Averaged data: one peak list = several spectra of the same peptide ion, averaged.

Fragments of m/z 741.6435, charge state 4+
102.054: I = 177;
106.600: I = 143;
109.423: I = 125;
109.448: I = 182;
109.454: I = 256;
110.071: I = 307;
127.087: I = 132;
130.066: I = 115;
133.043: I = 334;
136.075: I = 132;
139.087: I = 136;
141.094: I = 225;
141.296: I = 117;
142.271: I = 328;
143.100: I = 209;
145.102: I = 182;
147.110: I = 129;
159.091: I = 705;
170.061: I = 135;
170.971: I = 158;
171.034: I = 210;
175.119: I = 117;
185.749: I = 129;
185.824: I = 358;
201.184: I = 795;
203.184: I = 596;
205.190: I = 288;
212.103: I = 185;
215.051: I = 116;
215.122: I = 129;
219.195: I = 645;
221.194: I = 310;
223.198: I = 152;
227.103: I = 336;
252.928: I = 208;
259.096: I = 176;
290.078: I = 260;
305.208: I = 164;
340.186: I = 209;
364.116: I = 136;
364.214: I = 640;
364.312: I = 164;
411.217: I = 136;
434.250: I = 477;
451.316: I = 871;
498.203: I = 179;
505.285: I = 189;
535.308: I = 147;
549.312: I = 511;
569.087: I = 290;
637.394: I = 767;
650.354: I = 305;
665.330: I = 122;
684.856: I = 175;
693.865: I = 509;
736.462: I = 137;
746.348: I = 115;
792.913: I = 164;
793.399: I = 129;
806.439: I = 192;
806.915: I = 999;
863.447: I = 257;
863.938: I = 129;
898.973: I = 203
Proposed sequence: (+304.21)-EAC(+57.02)K(+304.21)W(+15.99)SPELAAAC(+57.02)EVWK(+304.21) - 0.99
PTMs: an iTRAQ 8-plex tag on the N-terminus, carbamidomethylation on C3, an iTRAQ 8-plex tag on K4, oxidation on W5, carbamidomethylation on C13 and an iTRAQ 8-plex tag on K17
Calculated monoisotopic mass: 2962.5449 Da
Share of listed intensity explained: 42%
Cleavages seen: 12 of 16
Taxon: Arabidopsis thaliana
Residues whose order the peaks leave open: P7-E8, A11-E14
Assignments: y1+ 451.316; y2+ 637.394; y3+ 736.462; b1+ 434.250; b2+ 505.285; b3+ 665.330; b4++ 549.312; b5++ 650.354; b6++ 693.865; b8++ 806.915; b9++ 863.447; b10++ 898.973; b6-H2O++ 684.856; internal PEL 340.186; internal PELA 411.217; imm(E) 102.054; imm(C(cam)) 133.043; imm(W) 159.091; whole tag 305.208; b9++ isotope 863.938

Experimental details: The biological source of the sample is Arabidopsis thaliana. Fragmentation was done with HCD.